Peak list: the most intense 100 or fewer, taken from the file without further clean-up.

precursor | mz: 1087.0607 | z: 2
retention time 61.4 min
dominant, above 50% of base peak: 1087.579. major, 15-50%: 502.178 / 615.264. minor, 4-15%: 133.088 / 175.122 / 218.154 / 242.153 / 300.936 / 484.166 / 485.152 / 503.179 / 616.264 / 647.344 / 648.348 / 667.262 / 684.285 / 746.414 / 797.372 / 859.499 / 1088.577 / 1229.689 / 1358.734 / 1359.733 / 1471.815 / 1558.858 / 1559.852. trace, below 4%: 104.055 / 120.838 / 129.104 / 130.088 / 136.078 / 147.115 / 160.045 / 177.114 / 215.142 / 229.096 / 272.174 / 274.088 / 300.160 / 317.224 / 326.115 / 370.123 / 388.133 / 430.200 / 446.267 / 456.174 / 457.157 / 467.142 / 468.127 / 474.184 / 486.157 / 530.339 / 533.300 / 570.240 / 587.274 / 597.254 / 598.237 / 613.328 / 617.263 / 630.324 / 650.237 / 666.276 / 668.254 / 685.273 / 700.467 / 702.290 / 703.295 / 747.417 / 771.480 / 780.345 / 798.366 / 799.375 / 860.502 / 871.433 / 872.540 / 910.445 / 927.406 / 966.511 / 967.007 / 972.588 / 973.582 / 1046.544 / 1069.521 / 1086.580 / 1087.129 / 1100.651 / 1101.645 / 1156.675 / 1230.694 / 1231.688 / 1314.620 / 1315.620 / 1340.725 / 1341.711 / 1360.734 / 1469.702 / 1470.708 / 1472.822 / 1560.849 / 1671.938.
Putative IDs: unknown

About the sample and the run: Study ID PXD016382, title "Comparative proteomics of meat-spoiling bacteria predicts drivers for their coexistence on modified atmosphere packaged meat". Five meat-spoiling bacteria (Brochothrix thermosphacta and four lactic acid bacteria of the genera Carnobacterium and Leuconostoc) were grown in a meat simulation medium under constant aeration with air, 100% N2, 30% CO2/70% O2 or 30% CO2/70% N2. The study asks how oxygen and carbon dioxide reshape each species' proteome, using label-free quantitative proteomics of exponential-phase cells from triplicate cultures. The sample: material: bacterial cells; medium: meat simulation medium; time: exponential growth phase. Enzyme: trypsin. Run on Q Exactive HF-X, fragmented with HCD.